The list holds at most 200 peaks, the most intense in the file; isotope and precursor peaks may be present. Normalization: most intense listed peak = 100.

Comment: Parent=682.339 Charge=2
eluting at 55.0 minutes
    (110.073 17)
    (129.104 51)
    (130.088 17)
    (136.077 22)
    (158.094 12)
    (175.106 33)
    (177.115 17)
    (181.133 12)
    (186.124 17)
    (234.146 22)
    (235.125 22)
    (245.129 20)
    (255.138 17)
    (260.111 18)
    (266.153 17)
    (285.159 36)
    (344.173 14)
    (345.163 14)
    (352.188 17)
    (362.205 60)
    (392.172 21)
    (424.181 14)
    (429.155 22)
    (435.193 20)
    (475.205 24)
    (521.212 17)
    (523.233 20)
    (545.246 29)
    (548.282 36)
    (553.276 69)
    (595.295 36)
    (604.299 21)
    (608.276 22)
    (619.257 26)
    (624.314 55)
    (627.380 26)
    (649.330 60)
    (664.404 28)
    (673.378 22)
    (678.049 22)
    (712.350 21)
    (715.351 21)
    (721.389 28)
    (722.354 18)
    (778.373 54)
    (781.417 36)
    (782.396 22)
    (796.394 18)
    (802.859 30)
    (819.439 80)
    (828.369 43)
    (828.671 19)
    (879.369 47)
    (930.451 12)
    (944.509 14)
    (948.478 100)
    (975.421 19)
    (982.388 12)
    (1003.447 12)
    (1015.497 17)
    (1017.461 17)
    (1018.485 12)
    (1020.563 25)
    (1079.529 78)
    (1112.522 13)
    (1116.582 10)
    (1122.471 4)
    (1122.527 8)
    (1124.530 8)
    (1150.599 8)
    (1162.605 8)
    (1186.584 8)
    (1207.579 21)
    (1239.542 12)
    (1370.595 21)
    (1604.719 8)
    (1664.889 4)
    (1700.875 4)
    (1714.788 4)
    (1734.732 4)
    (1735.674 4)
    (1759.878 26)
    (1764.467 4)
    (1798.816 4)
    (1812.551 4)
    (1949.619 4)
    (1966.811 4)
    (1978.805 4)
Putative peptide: GVQMEGLTWGASK
Posterior probability: 99%
Monoisotopic mass: 1362.6602 Da | Residues whose order the peaks leave open: G1-V2, G6-L7, G10-A11, S12-K13
Interpreted peaks:
y9	948.48
y8	819.44
y10	1079.53
y4	362.21
y6	649.33
a2	129.10
b3	285.16
y5	548.28
y11-H2O²⁺	595.30
b5	545.25
y2	234.15
y11	1207.58
y11²⁺	604.30
b7	715.35
y1-NH3	130.09
b11-H2O	1112.52
y9-H2O	930.45

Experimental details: Cleavage enzyme: trypsin. These spectra were measured on TripleTOF 5600.